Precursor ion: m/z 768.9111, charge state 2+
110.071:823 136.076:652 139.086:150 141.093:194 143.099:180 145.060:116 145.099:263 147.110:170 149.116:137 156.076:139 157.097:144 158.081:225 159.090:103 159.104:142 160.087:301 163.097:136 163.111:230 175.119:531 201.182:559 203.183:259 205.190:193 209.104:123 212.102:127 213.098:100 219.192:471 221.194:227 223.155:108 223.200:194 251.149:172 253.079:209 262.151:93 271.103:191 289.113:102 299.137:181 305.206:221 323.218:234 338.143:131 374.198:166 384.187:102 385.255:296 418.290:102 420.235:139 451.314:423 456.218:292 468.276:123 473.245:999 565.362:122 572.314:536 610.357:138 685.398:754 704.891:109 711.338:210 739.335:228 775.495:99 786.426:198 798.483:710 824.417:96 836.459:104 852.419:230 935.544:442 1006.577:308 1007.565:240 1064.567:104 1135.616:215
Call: SGSGLEAHLIVPNSR, 0.99
Modified residues: none; Formula: C65H109N21O22; Calculated monoisotopic mass: 1535.8056 Da; Bond coverage: 11 of 14; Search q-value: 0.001; From protein: Beta-1,3-glucan-binding protein (P81182); Position in protein: 358-372; Order not fixed by the main ion series: S1-G2, S3-G4, P12-N13
Matched peaks: 473.245 y4, 110.071 immonium H, 685.398 y6, 798.483 y7, 572.314 y5, 175.119 y1, 935.544 y8, 1006.577 y9, 456.218 y4-NH3, 852.419 b9, 739.335 b8, 1135.616 y10, 711.338 a8, 271.103 b4-H2O, 299.137 internal PNS, 251.149 internal HL, 338.143 internal EAH, 212.102 internal PN, 468.276 y8^2, 209.104 internal AH, 145.060 b2, 223.155 internal HL-CO, 1064.567 b11, 289.113 b4, 384.187 b5-H2O, 262.151 y2

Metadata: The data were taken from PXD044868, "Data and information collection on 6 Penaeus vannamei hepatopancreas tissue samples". Biological source: Penaeus vannamei. Sample conditions: material: hepatopancreas; treatment: white spot syndrome virus infection; time: 12 h post infection. The digestion used trypsin. The mass spectrometer was Q Exactive HF.